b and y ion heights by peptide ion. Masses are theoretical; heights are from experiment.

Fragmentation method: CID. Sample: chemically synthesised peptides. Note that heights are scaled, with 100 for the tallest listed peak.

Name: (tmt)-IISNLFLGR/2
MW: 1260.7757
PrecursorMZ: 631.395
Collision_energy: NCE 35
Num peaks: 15
232.140 2 y(2)+
343.254 48 b(1)+
345.224 5 y(3)+
456.338 23 b(2)+
492.293 9 y(4)+
543.370 9 b(3)+
605.377 8 y(5)+
657.413 33 b(4)+
719.420 10 y(6)+
770.497 59 b(5)+
806.452 49 y(7)+
917.566 46 b(6)+
919.536 100 y(8)+
1030.650 19 b(7)+
1087.671 17 b(8)+

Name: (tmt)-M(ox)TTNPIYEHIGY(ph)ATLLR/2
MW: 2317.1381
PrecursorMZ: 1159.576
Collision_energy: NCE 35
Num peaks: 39
377.206 14 b(1)+
401.287 2 y(3)+
478.253 1 b(2)+
493.757 3 y(8)++
502.335 9 y(4)+
573.372 14 y(5)+
579.301 10 b(3)+
626.808 2 y(10)++
693.344 53 b(4)+
708.340 8 y(11)++
723.368 2 b(10)++
751.879 7 b(11)++
764.882 5 y(12)++
790.397 9 b(5)+
813.408 2 y(13)++
816.402 11 y(6)+
870.429 12 y(14)++
873.423 74 y(7)+
903.481 39 b(6)+
908.913 9 b(13)++
959.436 11 b(14)++
971.477 17 y(16)++
986.507 34 y(8)+
1015.978 18 b(15)++
1066.544 50 b(7)+
1072.521 25 b(16)++
1123.566 100 y(9)+
1195.587 44 b(8)+
1252.609 14 y(10)+
1332.646 27 b(9)+
1415.672 67 y(11)+
1445.730 34 b(10)+
1528.756 18 y(12)+
1625.809 85 y(13)+
1739.852 19 y(14)+
1745.781 7 b(12)+
1816.818 10 b(13)+
1840.899 9 y(15)+
1941.947 12 y(16)+

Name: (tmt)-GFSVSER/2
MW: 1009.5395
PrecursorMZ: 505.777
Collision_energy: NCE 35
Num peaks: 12
175.119 50 y(1)+
287.192 7 b(1)+
304.162 2 y(2)+
391.194 5 y(3)+
434.260 7 b(2)+
490.262 5 y(4)+
521.292 15 b(3)+
577.294 7 y(5)+
620.361 33 b(4)+
707.393 28 b(5)+
724.362 6 y(6)+
836.435 100 b(6)+

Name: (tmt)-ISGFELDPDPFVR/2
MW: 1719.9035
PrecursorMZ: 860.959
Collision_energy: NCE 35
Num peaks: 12
343.254 2 b(1)+
518.309 100 y(4)+
634.376 2 b(4)+
730.388 56 y(6)+
763.419 6 b(5)+
876.503 3 b(6)+
958.499 2 y(8)+
991.530 96 b(7)+
1087.542 1 y(9)+
1203.609 56 b(9)+
1378.664 2 y(12)+
1546.799 1 b(12)+

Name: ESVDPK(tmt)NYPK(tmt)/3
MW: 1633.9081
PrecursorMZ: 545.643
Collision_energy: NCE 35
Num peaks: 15
237.168 5 y(2)++
318.700 2 y(3)++
376.276 11 y(1)+
431.177 8 b(4)+
443.248 3 b(6)++
473.328 100 y(2)+
500.269 5 b(7)++
528.230 6 b(5)+
581.801 59 b(8)++
602.876 28 y(6)++
630.327 4 b(9)++
636.392 7 y(3)+
660.390 15 y(7)++
709.924 1 y(8)++
750.435 3 y(4)+

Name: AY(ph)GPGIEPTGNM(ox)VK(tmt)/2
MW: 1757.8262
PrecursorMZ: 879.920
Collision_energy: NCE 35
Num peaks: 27
372.096 2 b(3)+
376.276 14 y(1)+
475.344 4 y(2)+
496.276 3 y(7)++
526.170 4 b(5)+
560.797 2 y(8)++
617.339 2 y(9)++
622.380 6 y(3)+
639.254 29 b(6)+
645.850 3 y(10)++
694.376 49 y(11)++
722.887 48 y(12)++
736.422 4 y(4)+
768.296 45 b(7)+
793.444 12 y(5)+
844.402 8 y(13)++
865.349 3 b(8)+
894.492 1 y(6)+
966.397 4 b(9)+
991.544 100 y(7)+
1023.418 1 b(10)+
1120.587 52 y(8)+
1137.461 3 b(11)+
1233.671 4 y(9)+
1284.497 3 b(12)+
1290.693 1 y(10)+
1383.565 9 b(13)+